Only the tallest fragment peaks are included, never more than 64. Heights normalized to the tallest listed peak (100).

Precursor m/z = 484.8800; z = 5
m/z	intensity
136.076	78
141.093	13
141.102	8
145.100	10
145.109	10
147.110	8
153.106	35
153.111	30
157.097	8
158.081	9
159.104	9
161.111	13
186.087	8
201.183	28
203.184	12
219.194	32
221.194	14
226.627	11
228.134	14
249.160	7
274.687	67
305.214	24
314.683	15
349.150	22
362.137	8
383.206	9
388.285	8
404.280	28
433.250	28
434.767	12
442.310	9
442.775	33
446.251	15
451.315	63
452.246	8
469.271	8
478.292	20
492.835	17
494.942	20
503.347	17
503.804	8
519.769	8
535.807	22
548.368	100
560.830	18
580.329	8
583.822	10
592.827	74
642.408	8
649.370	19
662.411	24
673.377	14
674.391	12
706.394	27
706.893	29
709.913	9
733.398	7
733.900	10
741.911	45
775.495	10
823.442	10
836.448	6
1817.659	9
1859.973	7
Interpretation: [+304.2054]-M[+15.9949]K[+304.2054]ADNINAYINPK[+304.2054]
Probability: 0.99
Modifications: an iTRAQ 8-plex tag on the N-terminus, oxidation on M1, an iTRAQ 8-plex tag on K2 and an iTRAQ 8-plex tag on K13 | Formula: C86[13C]21H178N27[15N]3O30S | Calculated monoisotopic mass: 2419.3661 Da | Error: -1.0 ppm | Explained intensity: 57% | Precursor neutral mass: 2419.364 Da
Peak labels:
y2 548.368
Imm-Y 136.076
b5(2+) 592.827
y2(2+) 274.687
y1 451.315
b8(2+) 741.911
b2(2+) 442.775
b7(2+) iso1 706.893
b7(2+) 706.394
y3 662.411
tag ion 305.214
b4(2+) 535.807
internal NAY 349.150
b3(2+) 478.292
b6(2+) 649.370
internal NI 228.134
b5-H2O(2+) 583.822
y4 775.495
b9(2+) 823.442
y10(2+) iso1 733.900
b1 452.246
internal NA 186.087
y10(2+) 733.398

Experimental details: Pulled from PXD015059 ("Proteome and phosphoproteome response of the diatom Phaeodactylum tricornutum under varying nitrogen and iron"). Organism: Phaeodactylum tricornutum. The sample: material: cells; fraction: fraction 2. Acquisition instrument: LTQ Orbitrap Velos.